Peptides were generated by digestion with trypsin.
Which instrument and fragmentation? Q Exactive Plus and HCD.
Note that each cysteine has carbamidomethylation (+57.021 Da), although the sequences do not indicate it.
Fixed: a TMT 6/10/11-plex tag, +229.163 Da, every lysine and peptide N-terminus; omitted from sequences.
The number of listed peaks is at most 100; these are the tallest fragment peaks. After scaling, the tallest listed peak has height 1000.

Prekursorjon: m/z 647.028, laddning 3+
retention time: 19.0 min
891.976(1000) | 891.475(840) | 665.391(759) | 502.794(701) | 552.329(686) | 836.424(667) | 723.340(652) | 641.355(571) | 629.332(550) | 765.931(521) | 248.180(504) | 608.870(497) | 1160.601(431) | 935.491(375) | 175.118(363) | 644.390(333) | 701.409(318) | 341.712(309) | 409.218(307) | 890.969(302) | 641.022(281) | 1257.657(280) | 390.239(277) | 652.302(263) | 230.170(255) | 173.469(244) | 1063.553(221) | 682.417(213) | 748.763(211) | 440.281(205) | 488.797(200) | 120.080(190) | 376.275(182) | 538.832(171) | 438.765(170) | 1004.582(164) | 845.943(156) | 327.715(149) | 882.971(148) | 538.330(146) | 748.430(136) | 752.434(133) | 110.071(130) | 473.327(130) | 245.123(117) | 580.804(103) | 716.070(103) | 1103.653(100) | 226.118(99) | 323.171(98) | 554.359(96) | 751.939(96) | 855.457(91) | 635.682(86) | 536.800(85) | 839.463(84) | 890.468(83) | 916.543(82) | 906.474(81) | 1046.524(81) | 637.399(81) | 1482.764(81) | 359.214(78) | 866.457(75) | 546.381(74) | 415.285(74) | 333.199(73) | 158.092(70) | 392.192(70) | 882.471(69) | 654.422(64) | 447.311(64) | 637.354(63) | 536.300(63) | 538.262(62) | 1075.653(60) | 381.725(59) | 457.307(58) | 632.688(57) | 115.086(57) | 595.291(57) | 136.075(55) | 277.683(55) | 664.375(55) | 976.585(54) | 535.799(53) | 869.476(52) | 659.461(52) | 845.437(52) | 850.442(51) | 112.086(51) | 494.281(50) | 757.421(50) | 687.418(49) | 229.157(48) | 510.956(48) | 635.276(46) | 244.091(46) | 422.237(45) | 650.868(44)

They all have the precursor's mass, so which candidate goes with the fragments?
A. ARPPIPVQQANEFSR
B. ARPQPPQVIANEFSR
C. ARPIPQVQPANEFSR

It is B, ARPQPPQVIANEFSR. Number of matched b and y ions: 16 for A, 30 for B and 16 for C.

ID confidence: 99%
Fragment ions:
112.086: R-17 immonium
120.080: F immonium
158.092: y1-17
175.118: y1
226.118: internal PQ
229.157: b2^2
230.170: cleaved tag
244.091: internal NE
245.123: y2-17
277.683: b3^2
323.171: internal PQP
333.199: b4-17^2
341.712: b4^2
381.725: b5-17^2
390.239: b5^2
392.192: y3-17
409.218: y3
422.237: internal PPQV
438.765: b6^2
440.281: b2-17
457.307: b2
494.281: b7-17^2
502.794: b7^2
538.262: y4
552.329: b8^2
554.359: b3
580.804: y10^2
608.870: b9^2
629.332: y11^2
635.276: y5-17
641.022: precursor-18^3
641.355: precursor-17^3
644.390: b10^2
652.302: y5
654.422: a4
665.391: b4-17
682.417: b4
701.409: b11^2
723.340: y6
757.421: b12-17^2
765.931: b12^2
836.424: y7
839.463: b13^2
935.491: y8
976.585: a7
1004.582: b7
1046.524: y9-17
1063.553: y9
1075.653: a8
1103.653: b8
1160.601: y10
1257.657: y11
1482.764: y13